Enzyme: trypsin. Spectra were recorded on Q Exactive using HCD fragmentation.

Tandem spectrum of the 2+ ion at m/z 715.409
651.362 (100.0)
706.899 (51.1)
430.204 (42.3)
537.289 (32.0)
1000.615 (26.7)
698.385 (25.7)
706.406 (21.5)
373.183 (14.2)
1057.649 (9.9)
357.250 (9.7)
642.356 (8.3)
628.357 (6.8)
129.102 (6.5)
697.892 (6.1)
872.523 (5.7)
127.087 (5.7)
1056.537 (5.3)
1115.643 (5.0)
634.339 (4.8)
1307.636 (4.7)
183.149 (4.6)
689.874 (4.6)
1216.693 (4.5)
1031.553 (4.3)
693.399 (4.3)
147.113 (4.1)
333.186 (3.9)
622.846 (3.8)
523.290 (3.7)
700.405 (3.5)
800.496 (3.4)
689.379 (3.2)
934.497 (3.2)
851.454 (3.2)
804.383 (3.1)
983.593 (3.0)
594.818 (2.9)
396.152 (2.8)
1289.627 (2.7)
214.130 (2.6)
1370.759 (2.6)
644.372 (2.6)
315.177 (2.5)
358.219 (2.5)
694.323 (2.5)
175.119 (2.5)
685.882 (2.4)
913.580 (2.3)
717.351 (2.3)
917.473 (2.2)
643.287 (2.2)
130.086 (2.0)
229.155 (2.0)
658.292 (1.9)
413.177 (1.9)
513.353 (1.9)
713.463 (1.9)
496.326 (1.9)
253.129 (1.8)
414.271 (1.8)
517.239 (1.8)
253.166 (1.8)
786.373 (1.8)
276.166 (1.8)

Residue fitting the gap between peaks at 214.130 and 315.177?
Observed 101.047, residue mass 101.048, matched to threonine (T).

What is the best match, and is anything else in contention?
#1 [Carbamidomethyl]-RTDSLSSLRPIK: 0.85

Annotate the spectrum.
y1	147.113
y3	357.250
y4	513.353
y6	713.463
y7	800.496
y8	913.580
y9	1000.615
y10	1115.643
y11	1216.693
b1	214.130
b2	315.177
b3	430.204
b4	517.239
b6	717.351
b7	804.383
b8	917.473
b9^2+	537.289
b11^2+	642.356
y1-18	129.102
y1-17	130.086
y4-17	496.326
y9-17	983.593
b3-17	413.177
b7-18	786.373
b9-17	1056.537
precursor-18^2+	706.406
precursor-17^2+	706.899

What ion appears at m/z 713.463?
The peak at m/z 713.463 is assigned to y6, which represents the last 6 residues (SLRPIK), charge 1+.

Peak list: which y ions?
y1, y3, y4, y6, y7, y8, y9, y10 and y11.